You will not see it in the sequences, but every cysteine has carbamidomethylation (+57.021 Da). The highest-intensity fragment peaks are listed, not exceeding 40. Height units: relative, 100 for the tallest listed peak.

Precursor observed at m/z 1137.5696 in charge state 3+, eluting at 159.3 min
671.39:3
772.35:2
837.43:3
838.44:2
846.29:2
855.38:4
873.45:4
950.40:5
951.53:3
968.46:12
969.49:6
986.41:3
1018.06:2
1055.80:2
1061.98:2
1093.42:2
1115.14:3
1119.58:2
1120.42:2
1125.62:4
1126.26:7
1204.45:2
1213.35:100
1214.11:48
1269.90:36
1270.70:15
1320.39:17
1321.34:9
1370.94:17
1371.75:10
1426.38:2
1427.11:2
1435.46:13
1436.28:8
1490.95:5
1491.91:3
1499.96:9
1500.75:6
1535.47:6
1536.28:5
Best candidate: DLLAEETTIPVYFALETEELSSIYEEIHR (very likely)
Modifications: none
Formula: C154H236N34O53
Monoisotopic mass: 3409.6817 Da
Error: +1.5 ppm
Cleavages seen: 8 of 28
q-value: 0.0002
Protein match: BOS complex subunit NCLN (CGI_10018119, K1R1W9)
Neutral mass: 3409.687 Da
Order not shown by the fragments: D1-L3, P10-V11, Y12-R29
Fragment annotation:
m/z 671.39: b6
m/z 772.35: b7
m/z 855.38: b8-H2O
m/z 873.45: b8
m/z 968.46: b9-H2O
m/z 969.49: b9-H2O 13C
m/z 986.41: b9
m/z 1115.14: y18(2+)
m/z 1213.35: y20(2+)
m/z 1269.90: y21(2+)
m/z 1320.39: y22(2+)
m/z 1370.94: y23(2+)
m/z 1426.38: y24-H2O(2+)
m/z 1435.46: y24(2+)
m/z 1499.96: y25(2+)
m/z 1535.47: y26(2+)

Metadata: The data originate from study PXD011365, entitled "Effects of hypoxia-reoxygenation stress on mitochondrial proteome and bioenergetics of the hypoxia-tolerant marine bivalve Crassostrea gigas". The specimen is from Magallana gigas. Sample conditions: material: gill mitochondria; extract: phosphoprotein-enriched mitochondrial proteins. Protein digestion was performed with trypsin. Fragmentation | CID. Expect fragment mass errors of up to 0.5 m/z.